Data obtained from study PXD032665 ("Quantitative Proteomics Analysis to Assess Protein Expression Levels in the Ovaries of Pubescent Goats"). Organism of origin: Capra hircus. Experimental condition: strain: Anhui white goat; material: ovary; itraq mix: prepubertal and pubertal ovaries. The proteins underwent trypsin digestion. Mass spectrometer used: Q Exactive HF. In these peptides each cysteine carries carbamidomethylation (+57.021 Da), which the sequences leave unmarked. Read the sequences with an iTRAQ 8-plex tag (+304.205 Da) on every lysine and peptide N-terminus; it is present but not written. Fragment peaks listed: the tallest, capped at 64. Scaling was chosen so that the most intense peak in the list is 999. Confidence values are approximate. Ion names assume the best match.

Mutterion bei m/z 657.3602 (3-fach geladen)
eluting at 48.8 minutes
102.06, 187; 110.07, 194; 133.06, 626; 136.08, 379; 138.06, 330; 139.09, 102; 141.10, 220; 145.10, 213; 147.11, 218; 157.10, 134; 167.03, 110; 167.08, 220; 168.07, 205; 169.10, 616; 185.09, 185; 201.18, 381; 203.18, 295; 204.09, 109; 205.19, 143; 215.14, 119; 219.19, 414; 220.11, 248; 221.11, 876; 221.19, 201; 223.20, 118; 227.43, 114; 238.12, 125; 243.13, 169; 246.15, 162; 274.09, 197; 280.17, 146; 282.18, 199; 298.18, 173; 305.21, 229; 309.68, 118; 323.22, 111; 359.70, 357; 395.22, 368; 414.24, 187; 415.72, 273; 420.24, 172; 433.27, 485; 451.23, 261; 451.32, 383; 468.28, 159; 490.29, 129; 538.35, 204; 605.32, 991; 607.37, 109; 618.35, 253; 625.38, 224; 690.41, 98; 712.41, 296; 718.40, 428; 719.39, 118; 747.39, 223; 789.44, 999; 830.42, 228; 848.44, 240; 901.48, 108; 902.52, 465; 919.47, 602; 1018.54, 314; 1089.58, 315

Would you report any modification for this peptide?
No, none to report.

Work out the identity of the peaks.
y(1) 133.06; b(6) 919.47; b(1) 433.27; b(8) 1089.58; b(7) 1018.54; b(3) 618.35; b(5) 848.44; cleaved tag 305.21; b(5)-H2O 830.42; b(4) 747.39; y(4) 414.24; Imm-E 102.06; int PSL 298.18; y(2) 246.15; int PSLVA 468.28; int PSL-H2O 280.17; b(2) 490.29; a(4) 719.39

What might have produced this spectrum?
QGQETAVAPSLVAPALN - 99%

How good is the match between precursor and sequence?
A theoretical m/z of 657.3668 puts the error at -10.1 ppm.

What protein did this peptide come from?
Microtubule-associated protein RP/EB family member 1 (MAPRE1, A0A452FST7), residues 131 to 147.